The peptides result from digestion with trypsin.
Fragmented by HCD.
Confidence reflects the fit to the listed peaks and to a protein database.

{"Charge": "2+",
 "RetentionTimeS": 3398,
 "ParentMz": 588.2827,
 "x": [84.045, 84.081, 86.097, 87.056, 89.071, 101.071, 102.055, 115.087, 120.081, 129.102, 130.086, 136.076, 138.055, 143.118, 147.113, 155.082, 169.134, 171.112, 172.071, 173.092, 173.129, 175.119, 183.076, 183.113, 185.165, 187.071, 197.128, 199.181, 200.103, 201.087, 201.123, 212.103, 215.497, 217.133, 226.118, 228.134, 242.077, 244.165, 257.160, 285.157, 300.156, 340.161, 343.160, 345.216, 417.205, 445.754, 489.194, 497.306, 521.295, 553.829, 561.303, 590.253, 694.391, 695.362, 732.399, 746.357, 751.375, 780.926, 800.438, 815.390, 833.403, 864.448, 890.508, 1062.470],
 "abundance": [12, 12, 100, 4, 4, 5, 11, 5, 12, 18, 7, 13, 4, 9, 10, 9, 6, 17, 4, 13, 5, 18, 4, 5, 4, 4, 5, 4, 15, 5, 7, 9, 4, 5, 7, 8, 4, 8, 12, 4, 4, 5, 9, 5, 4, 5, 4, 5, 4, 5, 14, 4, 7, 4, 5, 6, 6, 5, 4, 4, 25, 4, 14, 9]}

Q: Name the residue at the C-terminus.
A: Lysine, i.e. K.

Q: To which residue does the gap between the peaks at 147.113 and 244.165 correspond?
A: With a residue mass of 97.053, proline (P) matches the gap of 97.052.

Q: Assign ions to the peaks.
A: 147.11 y(1)+; 244.17 y(2)+; 345.22 y(3)+; 833.40 y(7)+; 417.21 y(7)++; 1062.47 y(10)+; 171.11 b(2)+; 228.13 b(3)+; 343.16 b(4)+; 129.10 y(1)-H2O+; 130.09 y(1)-NH3+; 815.39 y(7)-H2O+; 143.12 a(2)+; 489.19 internal-DPFE; 84.05 E-H2O immonium; 84.08 K-NH3 immonium; 86.10 L/I immonium; 102.06 E immonium; 120.08 F immonium

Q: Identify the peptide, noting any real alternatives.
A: LGGDPFEDTPK
Certainty: 99%
Alternatives: none

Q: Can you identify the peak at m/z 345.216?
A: The ion y(3)+ accounts for m/z 345.216: the last 3 residues (TPK), charge 1+.

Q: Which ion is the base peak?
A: Ion: L/I immonium. m/z: 86.097. Corresponds to the immonium ion of leucine or isoleucine.

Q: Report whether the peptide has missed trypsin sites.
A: No missed sites.

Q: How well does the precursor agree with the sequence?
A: The error is +0.2 ppm, given a calculated m/z of 588.2826.